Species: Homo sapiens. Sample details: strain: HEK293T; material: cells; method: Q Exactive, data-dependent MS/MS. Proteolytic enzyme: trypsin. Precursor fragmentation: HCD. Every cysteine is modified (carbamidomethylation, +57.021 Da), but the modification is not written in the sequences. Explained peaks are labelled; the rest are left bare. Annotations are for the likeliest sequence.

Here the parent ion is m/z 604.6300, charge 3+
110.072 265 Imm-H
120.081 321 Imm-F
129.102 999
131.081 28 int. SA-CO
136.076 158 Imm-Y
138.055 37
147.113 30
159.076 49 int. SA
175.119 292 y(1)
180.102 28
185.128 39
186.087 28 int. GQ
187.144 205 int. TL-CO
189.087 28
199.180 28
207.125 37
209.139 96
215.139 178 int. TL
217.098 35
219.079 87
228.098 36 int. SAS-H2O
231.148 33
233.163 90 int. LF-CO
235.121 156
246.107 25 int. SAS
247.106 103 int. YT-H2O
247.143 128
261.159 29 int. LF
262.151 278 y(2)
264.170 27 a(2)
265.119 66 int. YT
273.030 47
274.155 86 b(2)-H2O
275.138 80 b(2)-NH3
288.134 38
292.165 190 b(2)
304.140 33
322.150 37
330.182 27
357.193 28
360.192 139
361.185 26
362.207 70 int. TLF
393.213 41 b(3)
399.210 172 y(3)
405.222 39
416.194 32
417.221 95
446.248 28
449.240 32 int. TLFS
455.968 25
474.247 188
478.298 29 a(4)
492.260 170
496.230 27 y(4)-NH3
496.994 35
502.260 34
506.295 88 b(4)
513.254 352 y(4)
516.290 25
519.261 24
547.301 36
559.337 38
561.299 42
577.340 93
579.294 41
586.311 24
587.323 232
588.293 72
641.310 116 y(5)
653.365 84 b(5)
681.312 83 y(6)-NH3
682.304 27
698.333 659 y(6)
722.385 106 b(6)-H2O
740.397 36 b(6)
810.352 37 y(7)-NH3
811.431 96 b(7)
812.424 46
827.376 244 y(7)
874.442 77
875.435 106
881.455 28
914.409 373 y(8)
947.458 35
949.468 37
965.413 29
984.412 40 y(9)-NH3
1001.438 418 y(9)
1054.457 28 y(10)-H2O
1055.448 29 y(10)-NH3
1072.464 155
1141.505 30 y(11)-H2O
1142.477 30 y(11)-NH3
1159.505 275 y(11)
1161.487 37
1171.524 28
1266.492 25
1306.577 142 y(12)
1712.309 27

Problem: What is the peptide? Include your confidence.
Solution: KYTLFSASSEGQNHSR
Certainty: confident
Other contenders: n/a

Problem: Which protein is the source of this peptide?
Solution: Gem-associated protein 5 (GEMIN5, Q8TEQ6), residues 320 to 335.

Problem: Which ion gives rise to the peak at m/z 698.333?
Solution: The ion observed at m/z 698.333 is y(6). It represents the last 6 residues (GQNHSR), charge 1+.

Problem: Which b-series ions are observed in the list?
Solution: b2, b3, b4, b5, b6 and b7.